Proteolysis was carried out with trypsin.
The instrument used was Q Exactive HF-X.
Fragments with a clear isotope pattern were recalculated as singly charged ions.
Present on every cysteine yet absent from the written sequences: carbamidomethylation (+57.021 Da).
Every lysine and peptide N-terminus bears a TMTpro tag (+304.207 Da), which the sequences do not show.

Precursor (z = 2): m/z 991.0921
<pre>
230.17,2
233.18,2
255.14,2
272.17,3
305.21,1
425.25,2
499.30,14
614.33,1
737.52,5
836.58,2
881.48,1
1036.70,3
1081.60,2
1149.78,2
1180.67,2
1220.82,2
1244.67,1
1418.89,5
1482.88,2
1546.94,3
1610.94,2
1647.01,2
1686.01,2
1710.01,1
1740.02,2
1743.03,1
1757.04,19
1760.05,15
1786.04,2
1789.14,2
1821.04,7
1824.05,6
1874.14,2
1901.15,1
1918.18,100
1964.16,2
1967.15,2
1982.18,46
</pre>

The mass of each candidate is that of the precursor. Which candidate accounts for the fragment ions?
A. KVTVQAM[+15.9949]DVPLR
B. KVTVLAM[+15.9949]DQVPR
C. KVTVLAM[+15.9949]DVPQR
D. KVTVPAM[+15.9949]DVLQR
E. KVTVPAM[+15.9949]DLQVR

B. The counts of b and y ions that match are 4 for A, 12 for B, 9 for C, 4 for D and 4 for E.

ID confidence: 99%
Identified fragments:
y4 499.30
b1 737.52
b8-CH4SO 1418.89
y2 272.17
b9-CH4SO 1546.94
b4 1036.70
y11-CH4SO 1180.67
y2-NH3 255.14
b8 1482.88
b2 836.58
b5 1149.78
b6 1220.82
y10-CH4SO 1081.60
b9 1610.94
y11 1244.67
y8-CH4SO 881.48
whole tag 305.21
b10 1710.01
y5 614.33